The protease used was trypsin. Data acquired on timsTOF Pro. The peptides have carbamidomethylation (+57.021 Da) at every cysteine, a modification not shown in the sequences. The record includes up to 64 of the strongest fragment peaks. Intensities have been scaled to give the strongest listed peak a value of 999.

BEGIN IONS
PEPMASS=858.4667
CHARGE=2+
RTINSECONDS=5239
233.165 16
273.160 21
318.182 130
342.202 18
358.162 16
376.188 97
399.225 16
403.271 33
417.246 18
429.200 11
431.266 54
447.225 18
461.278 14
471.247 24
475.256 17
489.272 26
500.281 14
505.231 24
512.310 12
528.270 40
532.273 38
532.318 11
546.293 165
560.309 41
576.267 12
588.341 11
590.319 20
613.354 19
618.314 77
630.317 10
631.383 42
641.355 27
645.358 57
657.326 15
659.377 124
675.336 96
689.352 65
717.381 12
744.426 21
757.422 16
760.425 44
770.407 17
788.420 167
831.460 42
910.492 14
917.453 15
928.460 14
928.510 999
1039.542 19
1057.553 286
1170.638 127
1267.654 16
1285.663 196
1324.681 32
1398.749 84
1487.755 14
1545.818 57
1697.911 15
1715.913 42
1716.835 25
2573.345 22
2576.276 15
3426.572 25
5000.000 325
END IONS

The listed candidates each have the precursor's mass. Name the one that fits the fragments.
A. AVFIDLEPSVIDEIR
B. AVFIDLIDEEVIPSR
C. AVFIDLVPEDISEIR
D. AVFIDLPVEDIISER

AVFIDLEPSVIDEIR, choice A.

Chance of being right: 99%
Fragment annotation: 318.182 is b3; 342.202 is int(IDL); 358.162 is int(DLE); 376.188 is int(FID); 403.271 is a4; 417.246 is y3; 431.266 is b4; 471.247 is int(IDLE); 475.256 is int(VFID); 489.272 is int(FIDL); 532.273 is y4; 546.293 is b5; 631.383 is a6; 645.358 is y5; 659.377 is b6; 744.426 is y6; 760.425 is a7; 770.407 is b7-H2O; 788.420 is b7; 831.460 is y7; 910.492 is y8-H2O; 928.510 is y8; 1039.542 is y9-H2O; 1057.553 is y9; 1170.638 is y10; 1267.654 is y11-H2O; 1285.663 is y11; 1398.749 is y12; 1545.818 is y13; 1715.913 is precursor